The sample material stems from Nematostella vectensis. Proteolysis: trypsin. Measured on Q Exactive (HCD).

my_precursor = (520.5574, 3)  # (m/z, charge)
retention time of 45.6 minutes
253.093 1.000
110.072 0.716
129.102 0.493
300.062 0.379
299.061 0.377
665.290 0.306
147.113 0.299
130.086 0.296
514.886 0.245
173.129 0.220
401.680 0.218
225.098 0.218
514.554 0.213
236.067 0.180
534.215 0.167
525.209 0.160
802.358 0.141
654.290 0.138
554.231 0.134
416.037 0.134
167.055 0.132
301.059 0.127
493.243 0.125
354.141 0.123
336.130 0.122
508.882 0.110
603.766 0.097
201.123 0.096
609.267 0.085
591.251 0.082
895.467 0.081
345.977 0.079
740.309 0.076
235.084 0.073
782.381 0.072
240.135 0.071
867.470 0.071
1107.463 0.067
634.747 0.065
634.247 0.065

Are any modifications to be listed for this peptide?
Modifications to report: none.

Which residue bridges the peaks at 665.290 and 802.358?
Subtraction gives 137.068, which matches the residue mass of histidine (H) (137.059).

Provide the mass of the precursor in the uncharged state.
Subtract 1.00728 from the m/z and multiply the result by 3: 1558.650 Da.

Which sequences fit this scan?
DHTVSSMHGDMSQK (very high)

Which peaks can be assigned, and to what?
110.072 → Imm-H
129.102 → y1-H2O
130.086 → y1-NH3
147.113 → y1
173.129 → int. TV-CO
201.123 → int. TV
225.098 → a2
235.084 → b2-H2O
253.093 → b2
336.130 → b3-H2O
354.141 → b3
401.680 → y7 2+
493.243 → y4
514.554 → precursor-H2O 3+
514.886 → precursor-NH3 3+
525.209 → b10-H2O 2+
534.215 → b10 2+
554.231 → y10 2+
603.766 → y11 2+
609.267 → b6-H2O
634.247 → b12-H2O 2+
634.747 → b12-H2O 2+ 13C
654.290 → y12 2+
665.290 → y6
740.309 → b7-H2O
802.358 → y7
1107.463 → y10